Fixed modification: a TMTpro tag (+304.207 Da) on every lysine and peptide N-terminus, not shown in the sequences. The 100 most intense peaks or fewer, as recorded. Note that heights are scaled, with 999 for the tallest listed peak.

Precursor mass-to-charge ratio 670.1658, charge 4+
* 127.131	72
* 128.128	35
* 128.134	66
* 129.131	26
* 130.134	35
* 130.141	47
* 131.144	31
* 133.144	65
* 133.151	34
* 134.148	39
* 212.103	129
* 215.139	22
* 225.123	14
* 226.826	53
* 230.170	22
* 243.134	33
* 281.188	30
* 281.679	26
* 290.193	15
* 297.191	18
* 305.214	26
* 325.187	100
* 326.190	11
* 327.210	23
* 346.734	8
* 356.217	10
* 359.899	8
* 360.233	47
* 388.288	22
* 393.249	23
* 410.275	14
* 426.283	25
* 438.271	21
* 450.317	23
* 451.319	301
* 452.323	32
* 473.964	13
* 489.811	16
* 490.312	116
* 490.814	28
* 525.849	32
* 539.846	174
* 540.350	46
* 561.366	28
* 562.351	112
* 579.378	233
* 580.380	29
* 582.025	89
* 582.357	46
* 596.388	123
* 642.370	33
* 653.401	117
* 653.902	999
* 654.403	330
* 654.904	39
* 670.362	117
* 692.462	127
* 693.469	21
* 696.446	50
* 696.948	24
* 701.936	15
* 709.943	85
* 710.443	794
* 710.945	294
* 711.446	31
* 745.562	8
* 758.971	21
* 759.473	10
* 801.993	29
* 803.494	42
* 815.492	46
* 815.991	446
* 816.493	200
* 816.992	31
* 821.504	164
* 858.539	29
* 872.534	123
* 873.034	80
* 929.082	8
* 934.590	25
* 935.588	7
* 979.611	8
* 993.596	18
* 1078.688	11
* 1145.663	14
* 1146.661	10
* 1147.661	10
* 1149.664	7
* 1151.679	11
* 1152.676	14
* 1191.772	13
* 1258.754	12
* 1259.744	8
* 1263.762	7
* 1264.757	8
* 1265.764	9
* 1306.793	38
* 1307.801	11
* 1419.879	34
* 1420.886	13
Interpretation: NKQVIDIPNLIELQK (0.99)
Mods: only the fixed ones
Monoisotopic mass: 2676.6360 Da
Precursor error: -0.7 ppm
Explained intensity: 84%
Bond coverage: 13 of 14
Protein: DNA-directed RNA polymerase subunit beta (rpoB, Q6MJ09)
Measured neutral mass: 2676.634 Da
Residues whose order the peaks leave open: N1-K2
Marked peaks: 127.131 (tag reporter); 128.128 (tag reporter); 128.134 (tag reporter); 129.131 (tag reporter); 130.134 (tag reporter); 130.141 (tag reporter); 131.144 (tag reporter); 133.144 (tag reporter); 133.151 (tag reporter); 134.148 (tag reporter); 212.103 (PN internal); 215.139 (IE-CO internal); 225.123 (IE-H2O internal); 243.134 (IE internal); 281.679 (y2-NH3++); 290.193 (y2++); 305.214 (whole tag); 325.187 (IPN internal); 326.190 (IPN internal 13C); 346.734 (y3++); 356.217 (LIE internal); 426.283 (b2++); 438.271 (IPNL internal); 451.319 (y1); 452.323 (y1 13C); 490.312 (b3++); 490.814 (b3++ 13C); 539.846 (b4++); 540.350 (b4++ 13C); 561.366 (y2-H2O); 562.351 (y2-NH3); 579.378 (y2); 580.380 (y2 13C); 596.388 (b5++); 653.902 (b6++); 654.403 (b6++ 13C); 654.904 (b6++ 13C2); 692.462 (y3); 693.469 (y3 13C); 701.936 (b7-NH3++); 710.443 (b7++); 710.945 (b7++ 13C); 711.446 (b7++ 13C2); 758.971 (b8++); 759.473 (b8++ 13C); 803.494 (y4-H2O); 815.991 (b9++); 816.493 (b9++ 13C); 816.992 (b9++ 13C2); 821.504 (y4); 872.534 (b10++); 873.034 (b10++ 13C); 929.082 (b11++); 934.590 (y5); 935.588 (y5 13C); 979.611 (b3); 993.596 (b12++); 1078.688 (b4); 1191.772 (b5); 1306.793 (b6); 1307.801 (b6 13C); 1419.879 (b7); 1420.886 (b7 13C)

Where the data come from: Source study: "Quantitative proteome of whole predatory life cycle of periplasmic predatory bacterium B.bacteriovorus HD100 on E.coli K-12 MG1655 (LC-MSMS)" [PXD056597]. Sample species: Bdellovibrio bacteriovorus HD100. The sample: strain: HD100 and K-12 MG1655; material: cell pellet; genotype: wild type; medium: Ca/HEPES buffer. Digestion: trypsin. Spectrometer: Orbitrap Fusion Lumos.